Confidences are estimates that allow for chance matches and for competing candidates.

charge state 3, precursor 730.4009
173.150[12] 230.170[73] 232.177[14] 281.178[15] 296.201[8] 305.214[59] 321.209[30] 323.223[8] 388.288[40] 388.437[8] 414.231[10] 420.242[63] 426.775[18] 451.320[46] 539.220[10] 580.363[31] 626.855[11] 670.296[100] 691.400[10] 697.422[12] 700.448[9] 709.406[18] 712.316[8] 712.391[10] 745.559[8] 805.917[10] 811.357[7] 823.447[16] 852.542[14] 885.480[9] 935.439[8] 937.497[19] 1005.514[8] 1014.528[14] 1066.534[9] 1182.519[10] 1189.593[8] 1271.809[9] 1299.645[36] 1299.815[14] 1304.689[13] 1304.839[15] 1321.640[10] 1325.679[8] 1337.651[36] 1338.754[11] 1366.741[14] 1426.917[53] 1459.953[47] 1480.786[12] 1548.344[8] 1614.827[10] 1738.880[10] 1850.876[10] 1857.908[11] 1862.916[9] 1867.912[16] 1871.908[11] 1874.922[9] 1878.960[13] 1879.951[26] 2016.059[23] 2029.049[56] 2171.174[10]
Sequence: (tmtpro)-DK(tmtpro)PSSENNEEK(tmtpro)
Posterior probability: 99%
Other contenders: n/a
Theoretical neutral mass: 2188.1793 Da | Precursor error: +0.7 ppm | Bonds covered: 8 of 10 | From protein: AT-rich interactive domain-containing protein 1A (Arid1a, A2BH40) | Neutral mass: 2188.181 Da | Residues whose order the peaks leave open: P3-S5
Annotation:
m/z 451.320: y1
m/z 580.363: y2
m/z 709.406: y3
m/z 823.447: y4
m/z 937.497: y5
m/z 1066.534: y6
m/z 1337.651: y9
m/z 885.480: y10^2
m/z 420.242: b1
m/z 852.542: b2
m/z 426.775: b2^2
m/z 626.855: b6^2
m/z 1366.741: b7
m/z 1480.786: b8
m/z 1738.880: b10
m/z 691.400: y3-H2O
m/z 1338.754: a7
m/z 305.214: whole tag

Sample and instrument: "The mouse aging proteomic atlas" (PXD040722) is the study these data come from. The specimen is from Mus musculus. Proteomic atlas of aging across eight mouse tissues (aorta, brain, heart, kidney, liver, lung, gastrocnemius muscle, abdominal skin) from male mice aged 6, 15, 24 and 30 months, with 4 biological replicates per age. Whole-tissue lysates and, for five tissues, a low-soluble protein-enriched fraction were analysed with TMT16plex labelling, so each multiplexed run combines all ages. Experimental condition: strain: C57BL/6J; genotype: wild type; mixed in run: ages 6, 15, 24 and 30 months. Protease: trypsin. Acquisition instrument: Orbitrap Fusion Lumos.